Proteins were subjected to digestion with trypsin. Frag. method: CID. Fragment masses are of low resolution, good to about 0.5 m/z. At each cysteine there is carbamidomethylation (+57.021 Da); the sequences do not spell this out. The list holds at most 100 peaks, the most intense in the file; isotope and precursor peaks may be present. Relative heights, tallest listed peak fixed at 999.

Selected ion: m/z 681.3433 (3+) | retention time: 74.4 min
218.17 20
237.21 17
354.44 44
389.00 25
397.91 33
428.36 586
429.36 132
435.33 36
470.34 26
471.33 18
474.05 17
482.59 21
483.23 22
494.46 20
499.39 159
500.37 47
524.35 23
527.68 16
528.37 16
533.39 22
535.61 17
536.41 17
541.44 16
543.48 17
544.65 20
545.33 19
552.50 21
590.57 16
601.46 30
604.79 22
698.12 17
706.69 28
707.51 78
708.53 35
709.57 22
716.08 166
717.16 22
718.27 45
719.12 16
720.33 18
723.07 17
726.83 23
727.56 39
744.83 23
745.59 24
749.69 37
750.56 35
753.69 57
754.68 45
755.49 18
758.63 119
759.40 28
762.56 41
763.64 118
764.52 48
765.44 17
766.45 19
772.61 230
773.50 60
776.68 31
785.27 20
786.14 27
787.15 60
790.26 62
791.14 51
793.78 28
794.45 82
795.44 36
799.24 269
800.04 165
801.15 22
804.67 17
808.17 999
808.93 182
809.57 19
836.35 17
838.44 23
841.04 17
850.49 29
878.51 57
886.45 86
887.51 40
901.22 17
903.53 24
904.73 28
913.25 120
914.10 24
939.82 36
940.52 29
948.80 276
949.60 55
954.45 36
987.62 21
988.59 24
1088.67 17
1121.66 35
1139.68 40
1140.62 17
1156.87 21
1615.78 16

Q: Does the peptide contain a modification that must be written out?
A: Negative.

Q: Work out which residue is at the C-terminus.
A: It is lysine (K).

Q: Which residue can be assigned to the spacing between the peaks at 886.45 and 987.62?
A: Subtraction gives 101.17, which matches the residue mass of threonine (T) (101.05).

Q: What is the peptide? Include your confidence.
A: HVVVSNASCTTNCLAPLAK
Reliability: high

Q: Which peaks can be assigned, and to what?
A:
808.17 → b15^2+
428.36 → y4
948.80 → b18^2+
799.24 → b15-18^2+ or b15-17^2+
772.61 → b14^2+ or y7
716.08 → b13^2+
499.39 → y5
429.36 → y4 iso1
913.25 → b17^2+
763.64 → b14-18^2+
886.45 → y8
794.45 → b8
707.51 → b7
500.37 → y5 iso1
354.44 → b7^2+
887.51 → y8 iso1
954.45 → b9
435.33 → b4
708.53 → b7 iso1
397.91 → b8^2+
903.53 → y17^2+
987.62 → y9
218.17 → y2
1088.67 → y10
237.21 → b2

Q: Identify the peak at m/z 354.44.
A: Assignment for m/z 354.44: b7^2+, i.e. the first 7 residues (HVVVSNA), charge 2+.

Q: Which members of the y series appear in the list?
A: y2, y4, y5, y8, y9, y10 and y17.

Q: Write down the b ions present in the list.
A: b2, b4, b7, b8, b9, b13, b15, b17 and b18.

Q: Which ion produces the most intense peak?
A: The peak at m/z 808.17 is assigned to b15^2+, which represents the first 15 residues (HVVVSNASCTTNCLA), charge 2+.